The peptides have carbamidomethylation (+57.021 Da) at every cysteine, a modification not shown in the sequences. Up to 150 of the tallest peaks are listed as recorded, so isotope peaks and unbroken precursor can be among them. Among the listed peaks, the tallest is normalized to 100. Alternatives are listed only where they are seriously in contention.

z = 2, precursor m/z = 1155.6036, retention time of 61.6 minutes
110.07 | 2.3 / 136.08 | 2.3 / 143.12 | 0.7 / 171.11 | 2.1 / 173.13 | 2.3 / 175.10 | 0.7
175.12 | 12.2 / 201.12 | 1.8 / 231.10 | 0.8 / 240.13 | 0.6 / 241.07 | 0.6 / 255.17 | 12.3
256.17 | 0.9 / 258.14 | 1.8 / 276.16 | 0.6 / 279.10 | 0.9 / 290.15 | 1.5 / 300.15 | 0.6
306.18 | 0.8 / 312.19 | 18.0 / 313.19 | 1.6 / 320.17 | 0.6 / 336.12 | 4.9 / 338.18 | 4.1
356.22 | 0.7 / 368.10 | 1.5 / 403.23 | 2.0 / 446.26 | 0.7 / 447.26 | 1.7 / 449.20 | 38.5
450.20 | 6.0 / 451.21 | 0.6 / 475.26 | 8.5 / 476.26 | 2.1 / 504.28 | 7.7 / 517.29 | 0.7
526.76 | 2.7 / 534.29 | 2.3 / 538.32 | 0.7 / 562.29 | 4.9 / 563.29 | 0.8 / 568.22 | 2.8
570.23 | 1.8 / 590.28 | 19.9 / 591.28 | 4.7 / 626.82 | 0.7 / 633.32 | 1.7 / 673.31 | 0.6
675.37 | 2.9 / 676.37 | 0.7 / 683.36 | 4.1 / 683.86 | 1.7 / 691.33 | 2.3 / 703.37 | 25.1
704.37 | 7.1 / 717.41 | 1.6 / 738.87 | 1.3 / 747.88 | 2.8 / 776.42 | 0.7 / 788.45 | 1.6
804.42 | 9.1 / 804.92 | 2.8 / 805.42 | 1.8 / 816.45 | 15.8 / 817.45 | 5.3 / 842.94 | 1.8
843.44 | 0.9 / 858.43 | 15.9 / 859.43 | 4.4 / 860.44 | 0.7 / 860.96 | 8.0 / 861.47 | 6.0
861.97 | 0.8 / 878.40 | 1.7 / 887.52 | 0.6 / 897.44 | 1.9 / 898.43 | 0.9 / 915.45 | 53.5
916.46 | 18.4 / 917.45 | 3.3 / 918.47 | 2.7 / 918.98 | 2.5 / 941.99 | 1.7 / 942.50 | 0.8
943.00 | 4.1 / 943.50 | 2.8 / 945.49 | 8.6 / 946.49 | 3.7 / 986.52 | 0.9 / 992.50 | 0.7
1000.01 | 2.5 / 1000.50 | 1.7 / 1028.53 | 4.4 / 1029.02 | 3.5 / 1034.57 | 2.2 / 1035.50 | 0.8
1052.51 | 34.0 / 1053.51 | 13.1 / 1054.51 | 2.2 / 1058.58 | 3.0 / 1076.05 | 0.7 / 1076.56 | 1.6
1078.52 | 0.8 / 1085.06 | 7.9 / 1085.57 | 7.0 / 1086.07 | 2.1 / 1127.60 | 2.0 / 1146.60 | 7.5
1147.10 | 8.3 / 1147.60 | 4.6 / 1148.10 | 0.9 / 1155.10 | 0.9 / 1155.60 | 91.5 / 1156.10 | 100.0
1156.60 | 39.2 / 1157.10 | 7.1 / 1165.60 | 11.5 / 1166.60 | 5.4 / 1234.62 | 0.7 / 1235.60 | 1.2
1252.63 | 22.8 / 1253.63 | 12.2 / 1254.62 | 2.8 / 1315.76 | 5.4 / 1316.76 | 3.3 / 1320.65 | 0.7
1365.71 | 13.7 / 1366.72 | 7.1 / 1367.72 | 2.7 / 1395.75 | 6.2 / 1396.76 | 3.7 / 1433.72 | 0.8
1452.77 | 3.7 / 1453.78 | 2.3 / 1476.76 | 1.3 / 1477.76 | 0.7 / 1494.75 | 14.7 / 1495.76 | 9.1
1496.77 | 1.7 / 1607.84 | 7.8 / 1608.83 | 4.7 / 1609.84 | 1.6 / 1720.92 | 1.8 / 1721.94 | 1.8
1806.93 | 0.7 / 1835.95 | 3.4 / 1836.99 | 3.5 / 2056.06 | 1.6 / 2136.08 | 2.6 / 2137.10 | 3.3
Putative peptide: (ac)-VLGYDLLELSLHGPQETLDR (prob. 99%)
Mods: acetylation on the N-terminus
Error: +1.0 ppm
Bonds covered: 18 of 19
Species: Homo sapiens
Neutral mass: 2309.193 Da
Assigned peaks: 110.07 -> immonium H, 136.08 -> immonium Y, 143.12 -> LG-28 internal, 171.11 -> LG internal, 173.13 -> LS-28 internal, 175.12 -> y(1), 201.12 -> LS internal, 231.10 -> ET internal, 255.17 -> b(2), 256.17 -> b(2) isotope, 279.10 -> YD internal, 290.15 -> y(2), 312.19 -> b(3), 313.19 -> b(3) isotope, 320.17 -> SLH-18 internal, 336.12 -> GYD internal, 338.18 -> SLH internal, 356.22 -> LLE internal, 403.23 -> y(3), 447.26 -> a(4), 449.20 -> LGYD internal, 450.20 -> LGYD internal isotope, 451.21 -> LGYD internal 2nd isotope, 475.26 -> b(4), 476.26 -> b(4) isotope, 504.28 -> y(4), 562.29 -> a(5), 563.29 -> a(5) isotope, 590.28 -> b(5), 591.28 -> b(5) isotope, 626.82 -> y(11)^2, 633.32 -> y(5), 675.37 -> a(6), 676.37 -> a(6) isotope, 683.36 -> y(12)^2, 683.86 -> y(12)^2 isotope, 703.37 -> b(6), 704.37 -> b(6) isotope, 738.87 -> y(13)-18^2, 747.88 -> y(13)^2, 804.42 -> y(14)^2, 804.92 -> y(14)^2 isotope, 805.42 -> y(14)^2 2nd isotope, 816.45 -> b(7), 817.45 -> b(7) isotope, 858.43 -> y(7), 859.43 -> y(7) isotope, 860.44 -> y(7) 2nd isotope, 860.96 -> y(15)^2, 861.47 -> y(15)^2 isotope, 861.97 -> y(15)^2 2nd isotope, 897.44 -> y(8)-18, 898.43 -> y(8)-17, 915.45 -> y(8), 916.46 -> y(8) isotope, 917.45 -> y(8) 2nd isotope, 918.47 -> y(16)^2, 918.98 -> y(16)^2 isotope, 945.49 -> b(8), 946.49 -> b(8) isotope, 1000.01 -> y(17)^2, 1028.53 -> y(18)^2, 1052.51 -> y(9), 1053.51 -> y(9) isotope, 1054.51 -> y(9) 2nd isotope, 1058.58 -> b(9), 1076.05 -> y(19)-18^2, 1076.56 -> y(19)-18^2 isotope, 1085.06 -> y(19)^2, 1085.57 -> y(19)^2 isotope, 1086.07 -> y(19)^2 2nd isotope, 1127.60 -> b(10)-18, 1146.60 -> precursor-18^2, 1147.10 -> precursor-18^2 isotope, 1147.60 -> precursor-18^2 2nd isotope, 1148.10 -> precursor-18^2 3rd isotope, 1155.60 -> precursor^2, 1156.10 -> precursor^2 isotope, 1156.60 -> precursor^2 2nd isotope, 1157.10 -> precursor^2 3rd isotope, 1165.60 -> y(10), 1166.60 -> y(10) isotope, 1234.62 -> y(11)-18, 1235.60 -> y(11)-17, 1252.63 -> y(11), 1253.63 -> y(11) isotope, 1254.62 -> y(11) 2nd isotope, 1365.71 -> y(12), 1366.72 -> y(12) isotope, 1367.72 -> y(12) 2nd isotope, 1395.75 -> b(12), 1396.76 -> b(12) isotope, 1452.77 -> b(13), 1453.78 -> b(13) isotope, 1494.75 -> y(13), 1495.76 -> y(13) isotope, 1496.77 -> y(13) 2nd isotope, 1607.84 -> y(14), 1608.83 -> y(14) isotope, 1609.84 -> y(14) 2nd isotope, 1720.92 -> y(15), 1806.93 -> b(16), 1835.95 -> y(16), 2136.08 -> b(19), 2137.10 -> b(19) isotope

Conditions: Taxonomy: Homo sapiens. Peptides were produced with trypsin as the protease. Fragmentation by HCD.